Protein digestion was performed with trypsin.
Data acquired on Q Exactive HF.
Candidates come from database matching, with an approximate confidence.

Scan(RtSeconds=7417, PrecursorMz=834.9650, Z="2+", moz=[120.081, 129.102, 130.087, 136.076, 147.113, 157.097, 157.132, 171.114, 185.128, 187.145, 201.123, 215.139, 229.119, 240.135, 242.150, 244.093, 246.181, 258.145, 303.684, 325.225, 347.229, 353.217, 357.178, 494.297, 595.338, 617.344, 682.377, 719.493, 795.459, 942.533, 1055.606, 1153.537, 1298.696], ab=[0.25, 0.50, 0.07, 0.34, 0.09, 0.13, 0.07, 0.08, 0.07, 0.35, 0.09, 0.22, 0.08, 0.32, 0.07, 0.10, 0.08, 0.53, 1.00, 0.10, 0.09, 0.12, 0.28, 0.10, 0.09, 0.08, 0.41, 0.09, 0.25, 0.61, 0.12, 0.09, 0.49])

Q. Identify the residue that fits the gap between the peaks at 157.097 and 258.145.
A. Gap 101.048: threonine (T), residue mass 101.048.

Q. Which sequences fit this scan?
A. GVTIDQLFISTFTVK
Estimated confidence: secure, 99%

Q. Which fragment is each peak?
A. [(147.11, "y1+"), (246.18, "y2+"), (347.23, "y3+"), (494.30, "y4+"), (595.34, "y5+"), (682.38, "y6+"), (795.46, "y7+"), (942.53, "y8+"), (1055.61, "y9+"), (1298.70, "y11+"), (157.10, "b2+"), (258.15, "b3+"), (130.09, "y1-NH3+"), (240.14, "b3-H2O+"), (353.22, "b4-H2O+"), (129.10, "a2+"), (187.15, "internal TI-CO"), (201.12, "internal VT"), (215.14, "internal TI"), (229.12, "internal ID"), (242.15, "internal QL"), (244.09, "internal DQ"), (357.18, "internal IDQ"), (120.08, "Imm-F")]